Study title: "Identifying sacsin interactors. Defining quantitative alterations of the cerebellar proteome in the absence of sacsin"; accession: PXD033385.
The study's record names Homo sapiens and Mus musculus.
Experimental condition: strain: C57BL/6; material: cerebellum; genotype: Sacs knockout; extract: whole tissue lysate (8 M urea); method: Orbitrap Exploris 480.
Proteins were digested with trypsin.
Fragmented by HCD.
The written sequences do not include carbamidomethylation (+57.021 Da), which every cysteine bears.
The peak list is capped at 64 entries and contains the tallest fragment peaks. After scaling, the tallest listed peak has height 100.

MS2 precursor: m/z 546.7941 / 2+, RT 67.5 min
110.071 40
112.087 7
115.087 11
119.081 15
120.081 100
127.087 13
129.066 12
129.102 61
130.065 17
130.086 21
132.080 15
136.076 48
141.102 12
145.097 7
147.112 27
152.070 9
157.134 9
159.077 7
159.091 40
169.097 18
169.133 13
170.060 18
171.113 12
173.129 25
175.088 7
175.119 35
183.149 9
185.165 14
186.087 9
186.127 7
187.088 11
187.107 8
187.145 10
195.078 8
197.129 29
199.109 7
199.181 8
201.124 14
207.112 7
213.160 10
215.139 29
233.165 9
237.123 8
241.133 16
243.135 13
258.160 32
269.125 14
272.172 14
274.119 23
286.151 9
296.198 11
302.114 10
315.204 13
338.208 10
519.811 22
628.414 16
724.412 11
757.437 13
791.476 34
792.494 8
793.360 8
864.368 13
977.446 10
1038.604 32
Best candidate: DWYLQLVR (fairly confident, 90%)
Formula: C52H77N13O13
Precursor error: -2.5 ppm
Explained intensity: 19%
Bonds covered: 3 of 7
Observed mass: 1091.574 Da
Peak assignments:
175.119 y1
628.414 y5
791.476 y6
302.114 b2
274.119 a2
112.087 imm(R-NH3)
136.076 imm(Y)
159.091 imm(W)